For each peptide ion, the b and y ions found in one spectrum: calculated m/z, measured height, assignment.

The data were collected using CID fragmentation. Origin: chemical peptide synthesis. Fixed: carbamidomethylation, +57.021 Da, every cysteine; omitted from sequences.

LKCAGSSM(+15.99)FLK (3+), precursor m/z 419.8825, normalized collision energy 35
```text
130.602;17 y2++
147.113;33 y1
242.186;25 b2
260.197;8 y2
265.641;17 b5++
309.157;17 b6++
321.170;42 y5++
352.673;17 b7++
364.686;25 y6++
393.197;50 y7++
402.217;67 b3
407.265;42 y3
473.254;25 b4
499.725;33 b9++
508.731;67 y9++
530.276;33 b5
554.301;42 y4
556.267;50 b10++
572.778;100 y10++
617.308;17 b6
641.333;50 y5
728.365;25 y6
```

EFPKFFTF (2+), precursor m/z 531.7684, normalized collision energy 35
```text
166.086;44 y1
267.134;31 y2
277.118;14 b2
393.713;100 y6++
414.202;6 y3
449.229;33 b7++
502.266;2 b4
561.271;12 y4
689.366;8 y5
786.419;53 y6
897.451;60 b7
```

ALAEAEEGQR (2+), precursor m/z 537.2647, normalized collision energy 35
```text
175.119;7 y1
185.128;24 b2
256.166;20 b3
303.178;11 y2
360.199;46 y3
385.208;31 b4
409.686;1 y7++
445.204;75 y8++
456.245;29 b5
489.242;38 y4
501.746;6 y9++
585.288;26 b6
618.284;69 y5
689.321;91 y6
714.330;30 b7
771.352;8 b8
818.364;54 y7
889.401;100 y8
899.411;20 b9
```

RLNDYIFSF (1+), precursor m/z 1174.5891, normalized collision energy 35
```text
384.235;5 b3
499.262;100 b4
662.326;8 b5
775.410;5 b6
905.404;8 y7
922.478;11 b7
1009.510;17 b8
```

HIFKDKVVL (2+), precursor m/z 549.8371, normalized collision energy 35
```text
231.170;4 y2
251.150;23 b2
385.221;4 b6++
398.219;2 b3
434.756;17 b7++
458.334;3 y4
481.308;4 y8++
484.290;100 b8++
526.314;4 b4
573.361;2 y5
641.341;2 b5
701.456;4 y6
769.436;4 b6
848.524;32 y7
868.504;6 b7
961.608;4 y8
```

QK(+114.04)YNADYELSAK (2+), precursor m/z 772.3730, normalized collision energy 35
```text
218.150;1 y2
305.182;30 y3
355.690;4 y6++
371.204;5 b2
413.203;1 y7++
418.266;30 y4
499.222;2 b7++
534.267;6 b3
547.309;26 y5
563.744;1 b8++
587.275;2 y10++
648.310;2 b4
663.802;3 b10++
699.320;2 b11++
708.344;20 y11++
710.372;58 y6
719.347;4 b5
825.399;61 y7
834.374;4 b6
896.436;44 y8
997.437;2 b7
1010.479;66 y9
1126.480;3 b8
1173.542;100 y10
1239.564;3 b9
1326.596;1 b10
1397.633;2 b11
```